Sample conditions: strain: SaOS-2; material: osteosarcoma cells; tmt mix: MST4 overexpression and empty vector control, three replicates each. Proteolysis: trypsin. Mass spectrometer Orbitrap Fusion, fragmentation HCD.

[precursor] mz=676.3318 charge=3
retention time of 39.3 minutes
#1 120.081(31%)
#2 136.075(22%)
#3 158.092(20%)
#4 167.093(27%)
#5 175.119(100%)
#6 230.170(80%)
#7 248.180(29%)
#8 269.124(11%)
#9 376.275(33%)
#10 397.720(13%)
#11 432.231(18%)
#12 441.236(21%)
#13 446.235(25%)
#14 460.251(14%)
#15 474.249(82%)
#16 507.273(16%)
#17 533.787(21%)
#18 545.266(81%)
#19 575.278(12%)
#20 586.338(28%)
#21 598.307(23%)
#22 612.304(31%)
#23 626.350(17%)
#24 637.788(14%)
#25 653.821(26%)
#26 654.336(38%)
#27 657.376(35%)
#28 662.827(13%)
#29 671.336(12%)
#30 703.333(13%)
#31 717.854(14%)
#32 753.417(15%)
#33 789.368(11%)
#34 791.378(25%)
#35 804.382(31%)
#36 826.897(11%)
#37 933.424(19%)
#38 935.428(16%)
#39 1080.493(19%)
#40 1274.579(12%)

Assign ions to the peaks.
175.119 (y1) | 446.235 (y4) | 575.278 (y5) | 703.333 (y6) | 804.382 (y7) | 933.424 (y8) | 1080.493 (y9) | 1274.579 (y10) | 637.788 (y10²⁺) | 789.368 (y13²⁺) | 507.273 (b3) | 753.417 (b5) | 474.249 (b6²⁺) | 612.304 (b8²⁺) | 662.827 (b9²⁺) | 791.378 (b11²⁺) | 826.897 (b12²⁺) | 158.092 (y1-NH3) | 653.821 (b9-H2O²⁺) | 717.854 (b10-H2O²⁺) | 120.081 (Imm-F) | 136.075 (Imm-Y) | 230.170 (whole tag)

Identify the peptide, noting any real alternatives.
[+229.1629]-GYGFVH[+57.0215]FETQEAAER, 0.90

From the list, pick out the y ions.
y1, y4, y5, y6, y7, y8, y9, y10 and y13.

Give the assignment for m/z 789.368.
The peak at m/z 789.368 belongs to y13²⁺, i.e. the last 13 residues (GFVHFETQEAAER), charge 2+.

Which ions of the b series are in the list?
b3, b5, b6, b8, b9, b11 and b12.